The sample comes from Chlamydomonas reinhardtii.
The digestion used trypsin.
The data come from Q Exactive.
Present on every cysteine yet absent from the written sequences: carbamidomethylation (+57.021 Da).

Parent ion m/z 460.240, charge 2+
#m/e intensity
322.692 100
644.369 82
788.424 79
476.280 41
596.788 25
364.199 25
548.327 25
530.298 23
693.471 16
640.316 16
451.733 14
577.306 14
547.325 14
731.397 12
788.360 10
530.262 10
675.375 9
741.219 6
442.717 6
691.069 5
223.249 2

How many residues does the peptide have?
Number of residues: 9.

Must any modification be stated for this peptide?
The answer is no.

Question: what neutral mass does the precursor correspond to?
Mass (neutral) 918.465 Da, computed as (m/z − 1.00728) × 2.

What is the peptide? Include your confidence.
MGSPALTSR
Probability: 99%

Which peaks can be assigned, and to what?
y6(2+) (322.692); y4 (476.280); y5-17 (530.298); y5 (547.325); b7-18 (640.316); y6 (644.369); y7 (731.397); y8 (788.424)

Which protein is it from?
Serine hydroxymethyltransferase (shmt, Q8W4V3), residues 438 to 446.